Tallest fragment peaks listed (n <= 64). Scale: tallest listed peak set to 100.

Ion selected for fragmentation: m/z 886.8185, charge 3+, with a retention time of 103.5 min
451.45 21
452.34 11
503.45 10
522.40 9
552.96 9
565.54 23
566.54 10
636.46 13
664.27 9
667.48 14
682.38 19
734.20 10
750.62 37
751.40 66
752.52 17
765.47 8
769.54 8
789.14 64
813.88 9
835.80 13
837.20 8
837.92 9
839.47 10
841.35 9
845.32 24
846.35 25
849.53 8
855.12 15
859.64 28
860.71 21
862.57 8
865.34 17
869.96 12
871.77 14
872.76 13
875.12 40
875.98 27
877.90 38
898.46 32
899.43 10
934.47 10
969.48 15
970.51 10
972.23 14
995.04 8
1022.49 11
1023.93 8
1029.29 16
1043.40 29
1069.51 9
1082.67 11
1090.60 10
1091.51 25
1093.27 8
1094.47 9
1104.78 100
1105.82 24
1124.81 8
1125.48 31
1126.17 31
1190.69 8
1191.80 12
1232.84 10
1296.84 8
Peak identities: 522.40 = y2 +AK(+304.21), 636.46 = y3 +N, 751.40 = y4 +D, 898.46 = y5 +F, 969.48 = y6 +A, 1082.67 = y7 +L, 934.47 = b5, 667.48 = b9++, 789.14 = b11++ +NE, 1069.51 = b16++, 1104.78 = b17++ +A, 752.52 = y4 13C, 899.43 = y5 13C, 970.51 = y6 13C
What it could be:
  (+304.21)-M(+15.99)QILQAVQTNELAFDNAK(+304.21) [99%]
Formula: C104[13C]14H194N26[15N]4O36S; Calculated mass: 2657.4344 Da; Share of listed intensity explained: 32%; Backbone bonds with an ion: 9 of 17; Protein's organism: Homo sapiens; Measured neutral mass: 2657.434 Da; Order not shown by the fragments: M1-Q5, A6-T9, N10-E11

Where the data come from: The sample was obtained from Homo sapiens. The study maps ERK-dependent protein and phosphosite changes in KRAS mutant pancreatic cancer cell lines treated with the selective ERK1/2 inhibitor SCH772984 or DMSO for 1 and 24 h. Each cell line forms one TMTpro 16-plex set (quadruplicates per condition and time), fractionated by high-pH reversed phase and analysed for global proteome and Fe-NTA/TiO2-enriched phosphoproteome. Experimental condition: material: cultured cells; health: pancreatic ductal adenocarcinoma (KRAS mutant); extract: total peptides (global proteome); multiplexed conditions: SCH772984 1 uM vs vehicle (DMSO), 1 h and 24 h; fraction: 16. Enzymatic digestion was performed using trypsin. Run on Orbitrap Fusion Lumos, fragmented with CID. Fragment masses are of low resolution, good to about 0.5 m/z.